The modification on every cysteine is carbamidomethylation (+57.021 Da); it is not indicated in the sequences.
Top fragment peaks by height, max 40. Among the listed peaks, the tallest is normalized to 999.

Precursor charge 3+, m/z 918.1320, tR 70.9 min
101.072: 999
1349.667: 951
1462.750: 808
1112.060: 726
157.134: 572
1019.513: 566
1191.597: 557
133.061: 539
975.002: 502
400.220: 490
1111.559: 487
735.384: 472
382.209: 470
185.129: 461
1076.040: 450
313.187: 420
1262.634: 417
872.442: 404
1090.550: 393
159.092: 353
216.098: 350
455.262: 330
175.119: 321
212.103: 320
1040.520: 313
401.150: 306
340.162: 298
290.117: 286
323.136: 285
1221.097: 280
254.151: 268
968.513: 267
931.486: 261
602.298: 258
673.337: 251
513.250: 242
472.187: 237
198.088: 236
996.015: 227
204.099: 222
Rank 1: ALQSMAAMSSAQIISATAFHSSMALAR, probability 99%
Molecular formula: C116H194N34O37S3
Calculated mass: 2751.3506 Da
Mass error: +8.5 ppm
Share of listed intensity explained: 76%
Bond coverage: 17 of 26
Protein: Transcriptional enhancer factor TEF-3 (TEAD4, Q15561)
Protein positions: 126-152
Species: Homo sapiens
Precursor neutral mass: 2751.374 Da
Residues the ladder does not order: A1-L2, S10-I13, S21-A26
Annotated peaks:
101.072	immonium Q
1349.667	y13
1462.750	y14
1112.060	y22²⁺ 13C
157.134	a2
1019.513	y9
1191.597	y11
975.002	y19²⁺
400.220	b4
1111.559	y22²⁺
735.384	y7
382.209	b4-H2O
185.129	b2
1076.040	y21²⁺
313.187	b3
1262.634	y12
872.442	y8
1090.550	y10
216.098	internal-QS
175.119	y1
1040.520	y20²⁺
290.117	internal-SMA
931.486	y18²⁺
602.298	b6
673.337	b7
513.250	b5-H2O
198.088	internal-QS-H2O

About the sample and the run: organism=Homo sapiens. Proteins were cut into peptides with trypsin. These are HCD spectra.